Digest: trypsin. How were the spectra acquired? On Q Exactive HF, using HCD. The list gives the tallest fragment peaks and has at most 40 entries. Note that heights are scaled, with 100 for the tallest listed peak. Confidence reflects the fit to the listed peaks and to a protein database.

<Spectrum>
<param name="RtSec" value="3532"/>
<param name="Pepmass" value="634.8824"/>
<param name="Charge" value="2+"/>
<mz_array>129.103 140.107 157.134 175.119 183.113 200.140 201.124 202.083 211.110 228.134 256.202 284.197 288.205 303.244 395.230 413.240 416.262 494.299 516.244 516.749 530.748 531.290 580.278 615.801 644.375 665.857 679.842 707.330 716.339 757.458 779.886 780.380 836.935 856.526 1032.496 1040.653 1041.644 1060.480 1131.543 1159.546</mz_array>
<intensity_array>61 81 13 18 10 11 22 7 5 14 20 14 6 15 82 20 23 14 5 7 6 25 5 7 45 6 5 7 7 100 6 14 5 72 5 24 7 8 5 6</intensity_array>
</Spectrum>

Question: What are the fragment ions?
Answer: 175.119 y1; 288.205 y2; 416.262 y3; 531.290 y4; 644.375 y5; 757.458 y6; 856.526 y7; 1040.653 y8; 413.240 b3; 211.110 b2-H2O; 395.230 b3-H2O; 494.299 b4-H2O; 201.124 a2; 256.202 int. VK(prop)-CO; 284.197 int. VK(prop)

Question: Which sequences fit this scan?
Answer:
* EVK(prop)VLLDQLR | fairly high, 90%

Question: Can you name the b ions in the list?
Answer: b3.

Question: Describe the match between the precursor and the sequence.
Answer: A theoretical m/z of 634.8823 puts the error at +0.2 ppm.

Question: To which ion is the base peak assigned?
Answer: m/z 757.458: y6, the last 6 residues (LLDQLR), charge 1+.

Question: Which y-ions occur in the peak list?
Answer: y1, y2, y3, y4, y5, y6, y7 and y8.